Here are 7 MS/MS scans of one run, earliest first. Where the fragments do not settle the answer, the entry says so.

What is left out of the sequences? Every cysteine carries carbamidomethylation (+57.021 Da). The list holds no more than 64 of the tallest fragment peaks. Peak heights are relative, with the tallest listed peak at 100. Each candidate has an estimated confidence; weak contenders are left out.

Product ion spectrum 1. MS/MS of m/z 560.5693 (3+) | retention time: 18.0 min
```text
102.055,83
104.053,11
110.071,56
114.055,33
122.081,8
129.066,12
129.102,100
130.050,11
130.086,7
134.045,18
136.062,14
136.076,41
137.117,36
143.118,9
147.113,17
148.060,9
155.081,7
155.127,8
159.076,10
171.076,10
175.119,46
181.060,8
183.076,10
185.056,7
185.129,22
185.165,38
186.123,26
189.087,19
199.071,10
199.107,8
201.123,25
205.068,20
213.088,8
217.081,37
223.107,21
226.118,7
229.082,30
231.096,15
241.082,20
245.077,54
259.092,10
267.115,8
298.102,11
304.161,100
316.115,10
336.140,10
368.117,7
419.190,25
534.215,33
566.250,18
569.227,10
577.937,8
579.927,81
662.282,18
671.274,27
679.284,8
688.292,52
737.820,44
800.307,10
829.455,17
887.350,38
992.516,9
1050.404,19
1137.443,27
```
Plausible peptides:
* [+42.0106]-ADEGKSYSEHDDER | confident
Annotation: 175.119 -> y_1, 304.161 -> y_2, 419.190 -> y_3, 534.215 -> y_4, 671.274 -> y_5, 336.140 -> y_5 2+, 800.307 -> y_6, 887.350 -> y_7, 1050.404 -> y_8, 1137.443 -> y_9, 569.227 -> y_9 2+, 114.055 -> b_1, 229.082 -> b_2, 102.055 -> Imm-E, 110.071 -> Imm-H, 136.076 -> Imm-Y

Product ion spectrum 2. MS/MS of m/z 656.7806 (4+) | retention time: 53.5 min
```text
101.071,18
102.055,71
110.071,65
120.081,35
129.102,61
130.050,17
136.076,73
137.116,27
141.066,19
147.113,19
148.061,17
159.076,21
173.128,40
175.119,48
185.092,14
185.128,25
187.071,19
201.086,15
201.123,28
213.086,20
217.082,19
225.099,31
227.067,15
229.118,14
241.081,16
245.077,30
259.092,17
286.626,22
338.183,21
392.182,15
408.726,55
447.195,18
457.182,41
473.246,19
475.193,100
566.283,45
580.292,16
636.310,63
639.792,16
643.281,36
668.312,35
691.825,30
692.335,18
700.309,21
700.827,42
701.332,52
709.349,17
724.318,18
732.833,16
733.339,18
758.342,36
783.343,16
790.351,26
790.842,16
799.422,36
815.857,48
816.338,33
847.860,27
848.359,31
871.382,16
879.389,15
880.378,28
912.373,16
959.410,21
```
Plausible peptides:
* HSSYPAGTEDDEGM[+15.9949]GEEPSPFRGR | confident
Annotation: 175.119 -> y_1, 408.726 -> y_7 2+, 473.246 -> y_8 2+, 566.283 -> y_10 2+, 639.792 -> y_11 2+, 668.312 -> y_12 2+, 732.833 -> y_13 2+, 790.351 -> y_14 2+, 847.860 -> y_15 2+, 912.373 -> y_16 2+, 225.099 -> b_2, 475.193 -> b_4, 286.626 -> b_5 2+, 643.281 -> b_6, 700.309 -> b_7, 799.422 -> y_7-NH3, 636.310 -> y_12-CH4SO 2+, 724.318 -> y_13-NH3 2+, 758.342 -> y_14-CH4SO 2+, 815.857 -> y_15-CH4SO 2+, 880.378 -> y_16-CH4SO 2+, 457.182 -> b_4-H2O, 783.343 -> b_8-H2O, 392.182 -> b_8-H2O 2+, 141.066 -> GT-H2O internal, 159.076 -> GT internal, 185.092 -> PS internal, 187.071 -> EG internal, 217.082 -> ED-CO internal, 227.067 -> ED-H2O internal, 241.081 -> EE-H2O internal, 245.077 -> ED internal, 259.092 -> EE internal, 102.055 -> Imm-E, 110.071 -> Imm-H, 120.081 -> Imm-F, 136.076 -> Imm-Y, 733.339 -> y_13 2+ isotope, 848.359 -> y_15 2+ isotope

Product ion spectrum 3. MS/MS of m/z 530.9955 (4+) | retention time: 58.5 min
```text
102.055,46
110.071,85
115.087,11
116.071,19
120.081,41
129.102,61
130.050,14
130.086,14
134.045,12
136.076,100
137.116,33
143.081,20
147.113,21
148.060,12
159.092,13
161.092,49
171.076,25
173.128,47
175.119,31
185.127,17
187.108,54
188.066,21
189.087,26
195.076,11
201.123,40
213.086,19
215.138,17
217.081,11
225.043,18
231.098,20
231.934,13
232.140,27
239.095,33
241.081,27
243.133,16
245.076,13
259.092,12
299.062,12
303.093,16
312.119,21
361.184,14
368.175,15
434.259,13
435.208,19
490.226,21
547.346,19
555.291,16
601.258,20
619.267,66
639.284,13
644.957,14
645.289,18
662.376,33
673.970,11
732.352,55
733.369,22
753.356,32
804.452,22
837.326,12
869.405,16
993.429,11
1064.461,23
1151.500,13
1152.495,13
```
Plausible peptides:
* TSAYSRN[+0.9840]DELNHLEEEGR | tentative
* TSAYSRNDELN[+0.9840]HLEEEGR | tentative
Too few site-determining ions to place the modification firmly.
Annotation for the first candidate: 175.119 -> y_1, 232.140 -> y_2, 361.184 -> y_3, 490.226 -> y_4, 619.267 -> y_5, 732.352 -> y_6, 869.405 -> y_7, 435.208 -> y_7 2+, 644.957 -> y_16 3+, 673.970 -> y_17 3+, 189.087 -> b_2, 601.258 -> y_5-H2O, 171.076 -> b_2-H2O, 161.092 -> a_2, 102.055 -> Imm-E, 110.071 -> Imm-H, 136.076 -> Imm-Y, 645.289 -> y_16 3+ isotope

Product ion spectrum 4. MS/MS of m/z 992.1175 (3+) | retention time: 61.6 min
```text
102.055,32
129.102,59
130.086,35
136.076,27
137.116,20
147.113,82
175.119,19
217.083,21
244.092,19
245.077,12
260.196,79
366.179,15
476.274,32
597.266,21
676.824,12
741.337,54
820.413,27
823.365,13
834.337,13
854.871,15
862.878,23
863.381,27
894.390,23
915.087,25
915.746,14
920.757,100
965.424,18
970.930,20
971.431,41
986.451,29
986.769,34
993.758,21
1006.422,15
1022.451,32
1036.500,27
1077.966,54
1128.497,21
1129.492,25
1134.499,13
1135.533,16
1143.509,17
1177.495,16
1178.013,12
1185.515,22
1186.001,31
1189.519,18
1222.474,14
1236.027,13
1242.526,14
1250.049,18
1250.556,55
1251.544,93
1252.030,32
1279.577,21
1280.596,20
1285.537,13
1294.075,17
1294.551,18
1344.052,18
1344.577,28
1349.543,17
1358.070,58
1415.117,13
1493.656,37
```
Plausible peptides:
* [+42.0106]-GDPERPEAAGLDQDERSSSDTNESEIK | confident
Annotation: 147.113 -> y_1, 260.196 -> y_2, 476.274 -> y_4, 820.413 -> y_7, 676.824 -> y_12 2+, 741.337 -> y_13 2+, 862.878 -> y_15 2+, 1189.519 -> y_22 2+, 920.757 -> y_25 3+, 597.266 -> b_5, 823.365 -> b_7, 894.390 -> b_8, 965.424 -> b_9, 1022.451 -> b_10, 1135.533 -> b_11, 1250.556 -> b_12, 1493.656 -> b_14, 1077.966 -> b_20 2+, 1128.497 -> b_21 2+, 1185.515 -> b_22 2+, 1250.049 -> b_23 2+, 1358.070 -> b_25 2+, 129.102 -> y_1-H2O, 130.086 -> y_1-NH3, 1349.543 -> b_25-NH3 2+, 986.451 -> prec-NH3 3+, 217.083 -> DT internal, 244.092 -> DQ internal, 245.077 -> DE internal, 102.055 -> Imm-E, 863.381 -> y_15 2+ isotope

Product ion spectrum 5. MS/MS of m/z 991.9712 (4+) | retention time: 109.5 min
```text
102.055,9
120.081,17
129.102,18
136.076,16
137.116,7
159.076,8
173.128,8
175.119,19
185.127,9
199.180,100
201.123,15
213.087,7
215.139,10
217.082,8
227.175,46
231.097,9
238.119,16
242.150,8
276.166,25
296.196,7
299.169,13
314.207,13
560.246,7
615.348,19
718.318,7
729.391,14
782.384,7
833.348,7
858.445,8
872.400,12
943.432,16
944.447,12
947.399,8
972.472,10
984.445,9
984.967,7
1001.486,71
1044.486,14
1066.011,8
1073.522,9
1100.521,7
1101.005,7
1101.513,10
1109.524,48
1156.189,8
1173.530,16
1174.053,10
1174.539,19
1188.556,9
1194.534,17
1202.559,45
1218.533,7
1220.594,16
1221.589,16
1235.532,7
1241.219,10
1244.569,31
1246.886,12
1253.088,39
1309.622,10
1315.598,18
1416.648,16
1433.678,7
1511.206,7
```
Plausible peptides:
* IISAN[+0.9840]GCKVDNSSLTGESEPQTRSPDFTNENPLETR | fairly confident
* IISANGCKVDN[+0.9840]SSLTGESEPQTRSPDFTNENPLETR | doubtful
Too few site-determining ions to place the modification firmly.
Annotation for the first candidate: 175.119 -> y_1, 276.166 -> y_2, 615.348 -> y_5, 729.391 -> y_6, 858.445 -> y_7, 972.472 -> y_8, 1073.522 -> y_9, 1220.594 -> y_10, 1001.486 -> y_17 2+, 1066.011 -> y_18 2+, 1109.524 -> y_19 2+, 1174.053 -> y_20 2+, 1202.559 -> y_21 2+, 1253.088 -> y_22 2+, 1309.622 -> y_23 2+, 1511.206 -> y_27 2+, 1246.886 -> y_34 3+, 227.175 -> b_2, 314.207 -> b_3, 299.169 -> y_5-H2O 2+, 944.447 -> y_16-NH3 2+, 1100.521 -> y_19-H2O 2+, 1101.005 -> y_19-NH3 2+, 1244.569 -> y_22-NH3 2+, 296.196 -> b_3-H2O, 199.180 -> a_2, 159.076 -> SA internal, 173.128 -> IS-CO internal, 201.123 -> IS internal, 213.087 -> PD internal, 215.139 -> LT internal, 217.082 -> ES internal, 231.097 -> ET internal, 102.055 -> Imm-E, 120.081 -> Imm-F, 1101.513 -> y_19-NH3 2+ isotope, 1221.589 -> y_10 isotope

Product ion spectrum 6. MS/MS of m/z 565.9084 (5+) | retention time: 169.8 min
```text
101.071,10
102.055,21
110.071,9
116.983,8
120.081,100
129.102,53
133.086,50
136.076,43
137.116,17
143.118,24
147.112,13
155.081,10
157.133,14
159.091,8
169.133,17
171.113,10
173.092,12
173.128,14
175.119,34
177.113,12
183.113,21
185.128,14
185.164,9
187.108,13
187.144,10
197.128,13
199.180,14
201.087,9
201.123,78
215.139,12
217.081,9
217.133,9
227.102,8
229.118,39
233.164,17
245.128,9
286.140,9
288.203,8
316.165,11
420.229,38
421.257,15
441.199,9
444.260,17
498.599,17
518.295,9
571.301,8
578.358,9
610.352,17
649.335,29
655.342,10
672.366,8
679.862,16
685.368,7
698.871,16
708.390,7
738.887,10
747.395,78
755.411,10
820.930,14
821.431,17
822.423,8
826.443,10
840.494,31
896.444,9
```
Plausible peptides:
* EATVKPFAIDIFPVTNKDFRDFVR | fairly confident
Annotation: 175.119 -> y_1, 421.257 -> y_3, 420.229 -> y_6 2+, 649.335 -> y_10 2+, 698.871 -> y_11 2+, 747.395 -> y_12 2+, 498.599 -> y_12 3+, 820.930 -> y_13 2+, 201.087 -> b_2, 822.423 -> y_6-NH3, 738.887 -> y_12-NH3 2+, 755.411 -> b_7-H2O, 826.443 -> b_8-H2O, 102.055 -> a_1, 173.092 -> a_2, 316.165 -> PFA internal, 444.260 -> KPFA internal, 655.342 -> PVTNKD internal, 120.081 -> Imm-F, 821.431 -> y_13 2+ isotope

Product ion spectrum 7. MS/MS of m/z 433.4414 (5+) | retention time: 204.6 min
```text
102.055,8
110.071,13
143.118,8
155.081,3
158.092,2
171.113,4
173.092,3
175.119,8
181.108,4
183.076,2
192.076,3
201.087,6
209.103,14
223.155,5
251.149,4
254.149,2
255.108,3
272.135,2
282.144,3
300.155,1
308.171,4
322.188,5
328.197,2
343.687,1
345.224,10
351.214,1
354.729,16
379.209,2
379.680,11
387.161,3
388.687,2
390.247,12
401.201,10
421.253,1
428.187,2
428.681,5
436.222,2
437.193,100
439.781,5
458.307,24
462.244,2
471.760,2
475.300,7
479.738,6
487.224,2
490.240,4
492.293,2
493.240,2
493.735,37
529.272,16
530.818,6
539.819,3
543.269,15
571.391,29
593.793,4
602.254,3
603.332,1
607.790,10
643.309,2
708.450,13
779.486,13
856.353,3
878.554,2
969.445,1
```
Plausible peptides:
* DRDSQRDLVEAVAHILGIR | confident
Annotation: 175.119 -> y_1, 345.224 -> y_3, 458.307 -> y_4, 571.391 -> y_5, 708.450 -> y_6, 354.729 -> y_6 2+, 779.486 -> y_7, 390.247 -> y_7 2+, 878.554 -> y_8, 439.781 -> y_8 2+, 475.300 -> y_9 2+, 539.819 -> y_10 2+, 379.209 -> y_17 5+, 272.135 -> b_2, 387.161 -> b_3, 602.254 -> b_5, 379.680 -> b_6 2+, 437.193 -> b_7 2+, 493.735 -> b_8 2+, 543.269 -> b_9 2+, 607.790 -> b_10 2+, 643.309 -> b_11 2+, 158.092 -> y_1-NH3, 328.197 -> y_3-NH3, 530.818 -> y_10-H2O 2+, 255.108 -> b_2-NH3, 856.353 -> b_7-NH3, 428.187 -> b_7-H2O 2+, 428.681 -> b_7-NH3 2+, 969.445 -> b_8-NH3, 143.118 -> AV-CO internal, 171.113 -> AV internal, 173.092 -> EA-CO internal, 181.108 -> AH-CO internal, 183.076 -> EA-H2O internal, 201.087 -> EA internal, 209.103 -> AH internal, 223.155 -> HI-CO internal, 251.149 -> HI internal, 282.144 -> VEA-H2O internal, 300.155 -> VEA internal, 308.171 -> VAH internal, 322.188 -> AHI internal, 421.253 -> VAHI internal, 487.224 -> RDSQ internal, 102.055 -> Imm-E, 110.071 -> Imm-H

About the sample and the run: Origin (species): Homo sapiens. Experimental condition: material: breast tumour tissue (FFPE) spiked with super-SILAC mix. Protein cleavage by trypsin. Tandem mass spectra were obtained by HCD.